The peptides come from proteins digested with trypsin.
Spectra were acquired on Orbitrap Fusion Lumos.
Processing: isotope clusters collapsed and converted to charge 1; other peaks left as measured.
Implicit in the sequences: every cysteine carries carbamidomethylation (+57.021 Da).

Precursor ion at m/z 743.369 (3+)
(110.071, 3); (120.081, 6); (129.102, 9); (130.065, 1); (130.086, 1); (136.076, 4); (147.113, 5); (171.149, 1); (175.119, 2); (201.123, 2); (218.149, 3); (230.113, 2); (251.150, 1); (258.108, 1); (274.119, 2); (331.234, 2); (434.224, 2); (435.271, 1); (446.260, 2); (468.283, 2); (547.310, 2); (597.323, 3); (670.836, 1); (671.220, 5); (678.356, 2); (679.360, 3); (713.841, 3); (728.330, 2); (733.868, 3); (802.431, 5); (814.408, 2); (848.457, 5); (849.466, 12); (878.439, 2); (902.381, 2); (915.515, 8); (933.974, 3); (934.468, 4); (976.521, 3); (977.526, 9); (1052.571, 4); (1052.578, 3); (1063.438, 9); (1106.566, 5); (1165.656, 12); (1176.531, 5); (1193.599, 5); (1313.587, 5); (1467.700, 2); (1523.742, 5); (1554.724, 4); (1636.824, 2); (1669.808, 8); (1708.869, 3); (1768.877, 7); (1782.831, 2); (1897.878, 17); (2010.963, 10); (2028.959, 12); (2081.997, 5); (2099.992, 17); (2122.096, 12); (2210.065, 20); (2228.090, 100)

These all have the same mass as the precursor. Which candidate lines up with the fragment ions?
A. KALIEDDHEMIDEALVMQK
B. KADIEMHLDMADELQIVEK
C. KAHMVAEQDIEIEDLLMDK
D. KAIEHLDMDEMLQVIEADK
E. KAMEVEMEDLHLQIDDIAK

E, i.e. KAMEVEMEDLHLQIDDIAK.

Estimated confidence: 99%
Identified fragments: 2228.090: p, 1897.878: b(16), 2099.992: y(18), 1165.656: y(10), 2028.959: y(17), 2010.963: b(17), 129.102: y(1)-H2O, 1063.438: b(9), 1669.808: y(14), 915.515: y(8), 1768.877: y(15), 1176.531: b(10), 1523.742: y(13)-NH3, 802.431: y(7), 1313.587: b(11), 2081.997: b(18), 147.113: y(1), 1052.571: y(9), 1554.724: b(13), 110.071: H immonium, 218.149: y(2), 713.841: b(12)++, 201.123: y(2)-NH3, 331.234: y(3), 446.260: y(4), 1782.831: b(15), 130.086: y(1)-NH3